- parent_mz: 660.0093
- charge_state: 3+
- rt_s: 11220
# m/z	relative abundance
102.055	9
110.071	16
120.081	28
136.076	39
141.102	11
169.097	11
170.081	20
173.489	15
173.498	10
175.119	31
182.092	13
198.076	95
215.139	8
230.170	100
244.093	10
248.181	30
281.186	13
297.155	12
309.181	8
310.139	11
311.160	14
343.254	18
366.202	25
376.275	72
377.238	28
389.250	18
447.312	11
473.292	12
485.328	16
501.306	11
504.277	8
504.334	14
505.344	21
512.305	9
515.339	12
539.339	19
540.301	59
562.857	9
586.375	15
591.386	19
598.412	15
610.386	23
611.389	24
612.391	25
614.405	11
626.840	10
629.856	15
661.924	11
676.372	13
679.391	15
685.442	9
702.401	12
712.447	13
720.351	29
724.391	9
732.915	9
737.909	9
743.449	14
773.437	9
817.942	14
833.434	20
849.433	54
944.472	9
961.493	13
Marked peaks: {"y1 +R": 175.119, "y3 +IT": 389.250, "y4 +D": 504.277, "y6 +SE": 720.351, "y7 +L": 833.434, "y8 +Q": 961.493, "b1 +[TMT6plex]-F": 377.238, "b2 +Y": 540.301, "b5 +PPD": 849.433, "y8-NH3": 944.472, "a2": 512.305, "int. PAQ": 297.155, "int. PPD": 310.139, "imm(E)": 102.055, "imm(F)": 120.081, "imm(Y)": 136.076, "tag ion": 230.170}
Peptide matches:
1. [TMT6plex]-FYPPDPAQLSEDITR: 99%
Molecular formula: C87[13C]4H137N20[15N]O28
Matched intensity: 37%
Measured neutral mass: 1977.006 Da

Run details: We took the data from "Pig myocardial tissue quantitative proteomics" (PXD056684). The origin of the sample is Sus scrofa domesticus. Experimental condition: strain: Large White; material: myocardial tissue. Proteins were proteolysed with trypsin. Mass spectrometer: Orbitrap Fusion. Fragmentation method: HCD.